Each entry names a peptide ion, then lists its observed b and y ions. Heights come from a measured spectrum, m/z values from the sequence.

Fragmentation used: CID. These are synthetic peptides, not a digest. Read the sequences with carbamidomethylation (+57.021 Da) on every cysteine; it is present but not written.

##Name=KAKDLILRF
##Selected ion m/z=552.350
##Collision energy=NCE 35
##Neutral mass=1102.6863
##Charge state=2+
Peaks
- 166.086 : 110 (y1)
- 200.139 : 120 (b2)
- 278.676 : 20 (b5 2+)
- 322.187 : 100 (y2)
- 328.234 : 130 (b3)
- 391.760 : 20 (b7 2+)
- 435.271 : 190 (y3)
- 443.261 : 120 (b4)
- 452.784 : 310 (y7 2+)
- 469.811 : 999 (b8 2+)
- 488.303 : 310 (y8 2+)
- 548.355 : 70 (y4)
- 661.440 : 579 (y5)
- 669.429 : 70 (b6)
- 776.466 : 609 (y6)
- 782.513 : 90 (b7)
- 904.561 : 350 (y7)
- 938.615 : 160 (b8)
- 975.599 : 420 (y8)

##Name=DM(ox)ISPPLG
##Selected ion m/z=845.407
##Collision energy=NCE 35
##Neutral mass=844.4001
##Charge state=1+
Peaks
- 286.176 : 50 (y3)
- 383.229 : 999 (y4)
- 463.186 : 10 (b4)
- 470.261 : 150 (y5)
- 560.238 : 40 (b5)
- 583.345 : 30 (y6)
- 657.291 : 20 (b6)
- 730.380 : 20 (y7)
- 770.375 : 799 (b7)

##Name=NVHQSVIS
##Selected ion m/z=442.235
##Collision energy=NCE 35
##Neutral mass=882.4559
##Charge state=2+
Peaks
- 219.134 : 170 (y2)
- 318.202 : 10 (y3)
- 333.172 : 50 (b6 2+)
- 389.714 : 999 (b7 2+)
- 405.234 : 10 (y4)
- 479.236 : 10 (b4)
- 533.293 : 10 (y5)
- 566.268 : 20 (b5)
- 665.337 : 460 (b6)
- 670.352 : 20 (y6)
- 778.421 : 380 (b7)

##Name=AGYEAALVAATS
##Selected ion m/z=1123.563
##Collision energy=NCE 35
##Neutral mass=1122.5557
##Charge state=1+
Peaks
- 492.209 : 20 (b5)
- 563.246 : 30 (b6)
- 676.330 : 130 (b7)
- 775.398 : 430 (b8)
- 846.436 : 529 (b9)
- 917.473 : 839 (b10)
- 1018.520 : 999 (b11)

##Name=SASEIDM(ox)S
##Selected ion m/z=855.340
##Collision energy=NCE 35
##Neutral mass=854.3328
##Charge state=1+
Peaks
- 368.112 : 230 (y3)
- 375.151 : 60 (b4)
- 481.196 : 250 (y4)
- 488.235 : 290 (b5)
- 603.262 : 460 (b6)
- 610.239 : 140 (y5)
- 697.271 : 719 (y6)
- 750.297 : 999 (b7)
- 768.308 : 110 (y7)